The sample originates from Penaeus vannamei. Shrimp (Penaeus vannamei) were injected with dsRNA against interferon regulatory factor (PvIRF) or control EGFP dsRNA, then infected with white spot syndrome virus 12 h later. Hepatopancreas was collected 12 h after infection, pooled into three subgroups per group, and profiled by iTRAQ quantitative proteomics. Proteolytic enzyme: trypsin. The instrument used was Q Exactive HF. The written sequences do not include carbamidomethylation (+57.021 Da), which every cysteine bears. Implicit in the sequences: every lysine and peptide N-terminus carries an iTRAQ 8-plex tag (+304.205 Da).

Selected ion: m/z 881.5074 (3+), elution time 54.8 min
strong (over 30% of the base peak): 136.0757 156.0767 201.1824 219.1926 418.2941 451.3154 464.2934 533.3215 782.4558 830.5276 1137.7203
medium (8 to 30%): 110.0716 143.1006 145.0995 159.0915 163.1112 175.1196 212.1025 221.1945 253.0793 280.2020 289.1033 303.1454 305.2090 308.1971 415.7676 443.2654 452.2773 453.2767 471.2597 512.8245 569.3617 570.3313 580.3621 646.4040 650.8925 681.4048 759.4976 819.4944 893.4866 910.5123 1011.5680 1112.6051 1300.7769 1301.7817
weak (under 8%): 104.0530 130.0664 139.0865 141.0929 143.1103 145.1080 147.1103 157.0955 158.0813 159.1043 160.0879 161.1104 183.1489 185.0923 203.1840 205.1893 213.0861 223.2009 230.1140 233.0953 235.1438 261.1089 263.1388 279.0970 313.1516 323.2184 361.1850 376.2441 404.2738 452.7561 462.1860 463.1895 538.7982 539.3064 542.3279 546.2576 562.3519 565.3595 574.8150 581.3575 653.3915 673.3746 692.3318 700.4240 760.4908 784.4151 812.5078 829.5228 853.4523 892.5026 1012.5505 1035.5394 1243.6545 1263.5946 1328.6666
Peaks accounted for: 830.53 -> b(5); 136.08 -> imm Y; 451.32 -> y(1); 533.32 -> b(2); 418.29 -> b(1); 1137.72 -> b(8); 782.46 -> y(4); 308.20 -> internal PPL; 681.40 -> y(3); 471.26 -> internal PPLY; 759.50 -> b(4); 580.36 -> y(2); 646.40 -> b(3); 1011.57 -> y(6); 910.51 -> y(5); 1301.78 -> b(9) 13C; 570.33 -> internal PPLYV; 1300.78 -> b(9); 212.10 -> internal TQ-H2O; 1112.61 -> y(7); 893.49 -> y(5)-NH3; 230.11 -> internal TQ; 104.05 -> imm M; 1243.65 -> y(8); 892.50 -> y(5)-H2O; 812.51 -> b(5)-H2O; 235.14 -> internal YV-CO; 233.10 -> internal MT; 562.35 -> y(2)-H2O; 263.14 -> internal YV
Suggested sequence: IN[Deamidated]LIAPPLYVMTTQTTEK
Estimated confidence: almost certain
Runners-up: nothing close
Mods: deamidation on N2 | Formula: C106[13C]14H200N26[15N]2O35S | Monoisotopic mass: 2641.4862 Da | Cleavages seen: 15 of 17 | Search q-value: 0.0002 | Measured neutral mass: 2641.500 Da